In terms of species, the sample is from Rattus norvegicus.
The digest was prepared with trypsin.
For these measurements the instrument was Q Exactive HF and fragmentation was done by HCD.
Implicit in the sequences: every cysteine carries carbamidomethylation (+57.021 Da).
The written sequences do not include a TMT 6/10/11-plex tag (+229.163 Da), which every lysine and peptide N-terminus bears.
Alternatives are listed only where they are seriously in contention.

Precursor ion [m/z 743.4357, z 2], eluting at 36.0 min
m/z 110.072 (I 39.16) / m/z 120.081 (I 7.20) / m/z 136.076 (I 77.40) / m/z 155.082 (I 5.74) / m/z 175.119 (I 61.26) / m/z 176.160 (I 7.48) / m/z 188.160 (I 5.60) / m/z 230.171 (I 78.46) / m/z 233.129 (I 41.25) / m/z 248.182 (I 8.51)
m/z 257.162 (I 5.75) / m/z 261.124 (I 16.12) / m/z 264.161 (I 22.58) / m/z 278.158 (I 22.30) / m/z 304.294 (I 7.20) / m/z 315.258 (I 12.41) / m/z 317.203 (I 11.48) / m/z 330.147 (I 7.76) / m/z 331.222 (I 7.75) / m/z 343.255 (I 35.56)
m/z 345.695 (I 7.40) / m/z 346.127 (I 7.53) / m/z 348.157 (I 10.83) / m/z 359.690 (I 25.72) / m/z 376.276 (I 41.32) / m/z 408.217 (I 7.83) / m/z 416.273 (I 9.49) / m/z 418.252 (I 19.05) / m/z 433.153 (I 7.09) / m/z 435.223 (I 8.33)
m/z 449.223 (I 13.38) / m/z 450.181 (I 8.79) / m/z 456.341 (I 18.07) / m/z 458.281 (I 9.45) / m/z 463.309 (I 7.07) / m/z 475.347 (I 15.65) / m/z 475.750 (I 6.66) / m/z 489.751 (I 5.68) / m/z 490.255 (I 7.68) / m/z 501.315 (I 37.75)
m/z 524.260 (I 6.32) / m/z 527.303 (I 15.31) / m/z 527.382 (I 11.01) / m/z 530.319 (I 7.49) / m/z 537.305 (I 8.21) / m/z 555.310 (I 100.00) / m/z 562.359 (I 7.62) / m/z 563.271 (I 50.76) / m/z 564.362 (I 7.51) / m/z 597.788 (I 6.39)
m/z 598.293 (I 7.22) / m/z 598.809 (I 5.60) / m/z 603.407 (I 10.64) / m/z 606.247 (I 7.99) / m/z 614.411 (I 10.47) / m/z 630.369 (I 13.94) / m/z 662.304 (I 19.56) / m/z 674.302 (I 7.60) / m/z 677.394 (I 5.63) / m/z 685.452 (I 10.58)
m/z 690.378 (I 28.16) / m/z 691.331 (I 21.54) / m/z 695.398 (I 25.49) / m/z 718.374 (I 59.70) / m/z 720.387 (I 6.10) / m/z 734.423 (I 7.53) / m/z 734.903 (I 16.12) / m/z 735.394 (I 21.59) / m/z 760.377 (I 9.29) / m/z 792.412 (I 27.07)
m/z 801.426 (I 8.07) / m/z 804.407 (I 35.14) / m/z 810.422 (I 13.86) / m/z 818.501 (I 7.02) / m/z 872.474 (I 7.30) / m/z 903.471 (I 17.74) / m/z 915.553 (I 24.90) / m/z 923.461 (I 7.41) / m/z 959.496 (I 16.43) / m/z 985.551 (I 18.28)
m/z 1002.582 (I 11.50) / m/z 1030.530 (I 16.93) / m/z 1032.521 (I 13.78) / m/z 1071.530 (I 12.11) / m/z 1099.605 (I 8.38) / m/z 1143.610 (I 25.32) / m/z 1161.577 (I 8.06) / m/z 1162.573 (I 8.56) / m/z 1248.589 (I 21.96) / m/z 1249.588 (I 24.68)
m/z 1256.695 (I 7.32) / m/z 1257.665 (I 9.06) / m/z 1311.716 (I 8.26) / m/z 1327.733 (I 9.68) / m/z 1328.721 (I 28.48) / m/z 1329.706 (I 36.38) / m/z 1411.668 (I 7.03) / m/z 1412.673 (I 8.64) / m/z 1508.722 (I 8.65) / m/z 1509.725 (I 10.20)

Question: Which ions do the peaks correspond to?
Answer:
175.119	y1
501.315	y4
801.426	y7
872.474	y8
959.496	y9
1030.530	y10
1143.610	y11
343.255	b1
456.341	b2
527.382	b3
614.411	b4
685.452	b5
985.551	b8
1099.605	b9
257.162	y2-NH3
315.258	a1
734.423	parent-H2O^2
230.171	intact tag

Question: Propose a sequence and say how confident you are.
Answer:
1) LLASAGQDNIVR (confidence 0.99)
Probable co-eluting peptide: TSHYPYSEEVLQLCDR, charge 3, m/z 742.70; its peaks: b2 418.252, y3 450.181, b3 555.310, b4 718.374, y6 804.407, y7 903.471, y8 1032.521, y10 1248.589, y11 1411.668, y12 1508.722